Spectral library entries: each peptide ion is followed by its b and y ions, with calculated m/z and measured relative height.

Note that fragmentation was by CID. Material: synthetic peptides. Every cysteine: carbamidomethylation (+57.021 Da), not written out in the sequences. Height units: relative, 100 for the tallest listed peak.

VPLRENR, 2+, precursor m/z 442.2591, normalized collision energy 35
175.119 ... 19 <y1>
197.128 ... 4 <b2>
287.656 ... 5 <y4²⁺>
289.162 ... 100 <y2>
298.182 ... 7 <b5²⁺>
310.213 ... 5 <b3>
344.198 ... 7 <y5²⁺>
355.203 ... 4 <b6²⁺>
392.725 ... 43 <y6²⁺>
418.204 ... 14 <y3>
466.314 ... 9 <b4>
574.306 ... 4 <y4>
595.356 ... 96 <b5>
687.390 ... 2 <y5>
709.399 ... 22 <b6>
784.442 ... 2 <y6>

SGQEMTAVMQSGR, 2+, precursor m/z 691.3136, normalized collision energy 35
232.140 ... 5 <y2>
273.119 ... 5 <b3>
319.172 ... 20 <y3>
339.174 ... 3 <y6²⁺>
402.162 ... 7 <b4>
425.216 ... 1 <y8²⁺>
447.231 ... 36 <y4>
533.202 ... 23 <b5>
555.258 ... 3 <y10²⁺>
578.271 ... 100 <y5>
619.287 ... 11 <y11²⁺>
634.250 ... 18 <b6>
677.340 ... 51 <y6>
705.287 ... 12 <b7>
748.377 ... 38 <y7>
804.356 ... 52 <b8>
849.425 ... 58 <y8>
935.396 ... 25 <b9>
980.465 ... 29 <y9>
1063.455 ... 23 <b10>
1109.508 ... 14 <y10>
1150.487 ... 12 <b11>
1207.508 ... 5 <b12>
1237.566 ... 1 <y11>

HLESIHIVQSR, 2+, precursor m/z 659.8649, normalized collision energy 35
251.150 ... 38 <b2>
262.151 ... 3 <y2>
359.188 ... 1 <b6²⁺>
370.214 ... 3 <y6²⁺>
380.193 ... 7 <b3>
390.210 ... 10 <y3>
426.756 ... 1 <y7²⁺>
465.264 ... 2 <b8²⁺>
467.225 ... 6 <b4>
470.272 ... 4 <y8²⁺>
489.278 ... 29 <y4>
529.293 ... 7 <b9²⁺>
534.793 ... 9 <y9²⁺>
572.809 ... 3 <b10²⁺>
580.309 ... 14 <b5>
591.336 ... 29 <y10²⁺>
602.362 ... 25 <y5>
717.368 ... 12 <b6>
739.421 ... 69 <y6>
830.452 ... 14 <b7>
852.505 ... 15 <y7>
929.520 ... 9 <b8>
939.537 ... 47 <y8>
1057.579 ... 5 <b9>
1068.580 ... 100 <y9>
1144.611 ... 2 <b10>
1181.664 ... 12 <y10>